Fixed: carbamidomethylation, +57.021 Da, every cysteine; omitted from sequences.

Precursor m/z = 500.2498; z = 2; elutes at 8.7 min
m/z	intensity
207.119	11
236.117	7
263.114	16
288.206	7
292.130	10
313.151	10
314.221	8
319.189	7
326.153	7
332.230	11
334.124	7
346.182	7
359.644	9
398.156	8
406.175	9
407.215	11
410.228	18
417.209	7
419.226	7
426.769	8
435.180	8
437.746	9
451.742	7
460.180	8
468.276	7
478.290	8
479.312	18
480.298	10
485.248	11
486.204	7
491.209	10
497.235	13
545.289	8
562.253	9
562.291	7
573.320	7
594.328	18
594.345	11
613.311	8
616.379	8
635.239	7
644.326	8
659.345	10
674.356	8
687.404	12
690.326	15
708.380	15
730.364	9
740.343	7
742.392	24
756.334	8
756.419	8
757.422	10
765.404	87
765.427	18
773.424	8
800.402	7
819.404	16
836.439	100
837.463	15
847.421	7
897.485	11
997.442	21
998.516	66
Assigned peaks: 332.230 y3 +KGK | 594.328 y5 +DF | 708.380 y6 +N | 765.404 y7 +G | 836.439 y8 +A | 292.130 b3 +YAG | 406.175 b4 +N | 314.221 y3-H2O | 346.182 y6-NH3++ | 819.404 y8-NH3
Top hit: YAGNDFKGK [0.98]
Formula: C45H66N12O14
Theoretical neutral mass: 998.4821 Da
Mass error: +2.9 ppm
Matched intensity: 32%
Protein match: 20 kDa chaperonin, chloroplastic (CPN20, O65282)

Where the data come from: The sample derives from Arabidopsis thaliana. The sample: material: seedlings; time: 10 days; extract: anti-GFP immunoprecipitation. Proteolytic enzyme: trypsin. These are CID spectra acquired on timsTOF Pro.